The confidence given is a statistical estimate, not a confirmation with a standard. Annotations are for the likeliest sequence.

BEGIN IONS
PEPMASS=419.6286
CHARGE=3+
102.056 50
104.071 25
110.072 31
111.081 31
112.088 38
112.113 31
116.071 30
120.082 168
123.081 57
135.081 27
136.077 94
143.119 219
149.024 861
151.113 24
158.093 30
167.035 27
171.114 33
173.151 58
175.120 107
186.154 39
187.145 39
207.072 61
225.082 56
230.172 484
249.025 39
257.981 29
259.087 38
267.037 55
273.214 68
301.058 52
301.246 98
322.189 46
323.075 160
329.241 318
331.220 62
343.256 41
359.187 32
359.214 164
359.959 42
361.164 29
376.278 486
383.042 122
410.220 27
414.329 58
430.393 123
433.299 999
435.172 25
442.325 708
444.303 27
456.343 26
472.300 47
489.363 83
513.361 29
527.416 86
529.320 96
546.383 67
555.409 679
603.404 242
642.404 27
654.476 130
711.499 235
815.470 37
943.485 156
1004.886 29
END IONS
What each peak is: y1 376.278, y2 433.299, y3 546.383, y4 603.404, b1 329.241, b2 442.325, b3 555.409, b4 654.476, b5 711.499, a1 301.246, a2 414.329, a3 527.416, int GL-28 143.119, int GL 171.114, tag ion 230.172
Sequence: [+229.1629]-VLLVGLGK[+229.1629], probable, 90% / [+229.1629]-VLLVGIGK[+229.1629], unlikely, 10%
PTMs: a TMT 6/10/11-plex tag on the N-terminus and a TMT 6/10/11-plex tag on K8
Formula: C54[13C]8H111N11[15N]2O13
Calculated monoisotopic mass: 1255.8633 Da
Precursor mass error: +0.5 ppm
Explained intensity: 57%
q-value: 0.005
Source protein: Probable cytosol aminopeptidase (pepA, Q0K7F5)
Observed mass: 1255.864 Da
Order taken from the database: none

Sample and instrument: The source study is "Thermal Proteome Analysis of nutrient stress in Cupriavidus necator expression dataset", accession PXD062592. The sample derives from Cupriavidus necator H16. Sample conditions: strain: H16; material: cells. Proteins were cut into peptides with trypsin. Source instrument: Q Exactive. The peak lists were processed by MaxQuant, which moves fragments of known charge to their 1+ m/z.